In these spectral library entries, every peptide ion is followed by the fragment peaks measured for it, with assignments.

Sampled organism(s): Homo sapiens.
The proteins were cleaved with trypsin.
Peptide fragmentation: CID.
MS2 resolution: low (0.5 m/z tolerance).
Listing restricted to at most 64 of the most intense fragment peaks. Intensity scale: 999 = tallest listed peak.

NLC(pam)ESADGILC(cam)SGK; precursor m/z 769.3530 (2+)
291.17 (111) "y3"
402.34 (112) "b3"
426.23 (74)
451.31 (200) "y4"
531.36 (83) "b4"
564.36 (538) "y5"
599.38 (191)
600.35 (259) "b5-H2O"
601.37 (190)
618.33 (74) "b5"
646.91 (206)
654.50 (148)
655.95 (999) "y12^2"
660.70 (80)
671.41 (118) "b6-H2O"
672.44 (77)
675.44 (112)
676.47 (133)
677.45 (167) "y6"
689.39 (96) "b6"
702.98 (85)
708.46 (76)
711.48 (279)
712.53 (205)
715.48 (89)
717.45 (121) "y7-NH3"
723.34 (79)
724.67 (129)
733.39 (133)
734.47 (441) "y7"
736.71 (89)
741.57 (110)
746.69 (74)
748.55 (87)
750.71 (262)
751.52 (755)
752.46 (311)
756.92 (86)
759.94 (274)
804.43 (139) "b7"
805.46 (89) "b7+i"
844.54 (76) "b8-NH3"
849.50 (419) "y8"
850.51 (84) "y8+i"
862.50 (166)
863.61 (107)
920.57 (229) "y9"
936.32 (80)
937.55 (167)
938.54 (114)
957.57 (100) "b9-NH3"
974.53 (221) "b9"
975.56 (123) "b9+i"
1007.58 (666) "y10"
1008.65 (230) "y10+i"
1087.61 (176) "b10"
1088.59 (84) "b10+i"
1136.62 (481) "y11"
1137.60 (161) "y11+i"
1150.59 (131)
1247.65 (109) "b11"
1248.68 (79) "b11+i"
1310.73 (481) "y12"
1311.79 (166) "y12+i"
Estimated confidence: fairly confident, 90%